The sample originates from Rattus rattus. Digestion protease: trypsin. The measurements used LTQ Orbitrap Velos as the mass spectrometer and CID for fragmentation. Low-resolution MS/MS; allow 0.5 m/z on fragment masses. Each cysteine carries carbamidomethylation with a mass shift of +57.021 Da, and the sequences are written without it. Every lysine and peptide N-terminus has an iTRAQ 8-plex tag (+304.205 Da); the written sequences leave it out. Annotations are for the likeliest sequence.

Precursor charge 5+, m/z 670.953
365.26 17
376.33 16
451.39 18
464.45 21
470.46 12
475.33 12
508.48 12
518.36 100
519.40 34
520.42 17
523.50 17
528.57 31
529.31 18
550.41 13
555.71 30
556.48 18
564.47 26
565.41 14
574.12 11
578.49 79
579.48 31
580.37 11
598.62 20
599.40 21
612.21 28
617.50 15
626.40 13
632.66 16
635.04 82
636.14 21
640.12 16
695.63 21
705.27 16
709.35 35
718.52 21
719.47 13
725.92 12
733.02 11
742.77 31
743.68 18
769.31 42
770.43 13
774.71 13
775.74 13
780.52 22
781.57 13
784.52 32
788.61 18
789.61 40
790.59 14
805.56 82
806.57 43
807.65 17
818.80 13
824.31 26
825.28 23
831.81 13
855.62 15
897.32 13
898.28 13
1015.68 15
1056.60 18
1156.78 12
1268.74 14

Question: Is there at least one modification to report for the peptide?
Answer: Yes, the peptide is modified: oxidation on M6.

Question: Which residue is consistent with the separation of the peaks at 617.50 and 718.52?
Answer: The gap comes to 101.02. The residue that fits is threonine (T), residue mass 101.05.

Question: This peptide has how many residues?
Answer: 29 amino acid residues.

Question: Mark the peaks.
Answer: 518.36 [y4]; 635.04 [b9++]; 805.56 [y7]; 578.49 [b8++]; 806.57 [y7 M+1]; 709.35 [b4]; 519.40 [y4 M+1]; 742.77 [y14++]; 780.52 [b5]; 718.52 [y6]; 599.40 [y5-H2O]; 1056.60 [b7]; 523.50 [b2]; 376.33 [b1]; 1015.68 [y9]; 617.50 [y5]; 1268.74 [b9]; 781.57 [b5 M+1]; 508.48 [y9++]

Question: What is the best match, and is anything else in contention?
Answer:
  AFADAM[Oxidation]EVIPSTLAENAGLNPISTVTELR (high)